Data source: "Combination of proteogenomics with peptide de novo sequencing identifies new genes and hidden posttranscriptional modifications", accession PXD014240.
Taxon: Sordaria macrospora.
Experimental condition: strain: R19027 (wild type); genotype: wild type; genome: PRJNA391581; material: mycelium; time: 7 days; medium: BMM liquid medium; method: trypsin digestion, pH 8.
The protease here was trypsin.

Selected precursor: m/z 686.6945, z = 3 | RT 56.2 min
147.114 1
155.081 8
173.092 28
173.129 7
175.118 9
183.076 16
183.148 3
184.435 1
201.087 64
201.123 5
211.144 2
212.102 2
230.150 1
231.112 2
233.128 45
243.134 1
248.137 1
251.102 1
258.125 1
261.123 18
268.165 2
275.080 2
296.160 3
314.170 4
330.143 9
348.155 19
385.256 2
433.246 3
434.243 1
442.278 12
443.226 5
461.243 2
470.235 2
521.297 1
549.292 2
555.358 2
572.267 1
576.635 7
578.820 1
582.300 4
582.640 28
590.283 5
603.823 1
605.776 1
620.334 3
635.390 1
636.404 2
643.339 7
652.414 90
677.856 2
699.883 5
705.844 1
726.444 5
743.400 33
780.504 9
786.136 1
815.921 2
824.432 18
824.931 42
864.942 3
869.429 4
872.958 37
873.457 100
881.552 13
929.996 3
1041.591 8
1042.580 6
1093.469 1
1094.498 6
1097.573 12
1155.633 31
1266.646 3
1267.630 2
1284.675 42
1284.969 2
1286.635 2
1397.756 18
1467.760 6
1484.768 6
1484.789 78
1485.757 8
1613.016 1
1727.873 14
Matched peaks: 175.118 y1; 385.256 y3; 442.278 y4; 555.358 y5; 652.414 y6; 780.504 y7; 881.552 y8; 1041.591 y9; 521.297 y9++; 1155.633 y10; 1284.675 y11; 1397.756 y12; 1484.789 y13; 824.432 y14++; 872.958 y15++; 201.087 b2; 314.170 b3; 635.390 y6-NH3; 1266.646 y11-H2O; 1267.630 y11-NH3; 1467.760 y13-NH3; 815.921 y14-NH3++; 1727.873 y15-NH3; 183.076 b2-H2O; 296.160 b3-H2O; 173.092 a2; 155.081 GP internal; 173.129 SI-CO internal; 183.148 LP-CO internal; 201.123 SI internal; 211.144 LP internal; 230.150 TK internal; 233.128 PY-CO internal; 243.134 IE internal; 251.102 YS internal; 261.123 PY internal; 268.165 PLG internal; 275.080 NC[+57.0215] internal; 330.143 PYS-H2O internal; 348.155 PYS internal; 461.243 LPYS internal; 590.283 PYSIE internal
Suggested sequence: EALPYSIENC[+57.0215]TKPLGPLR
Assignment confidence: near certain
Theoretical neutral mass: 2057.0616 Da
Error: +0.1 ppm
Share of listed intensity explained: 67%
Source protein: UBR-type domain-containing protein (SMACR_05563, A0A8S8ZZ69)
Location: 59-76
Organism: Sordaria macrospora
Order taken from the database: E1-A2, P16-L17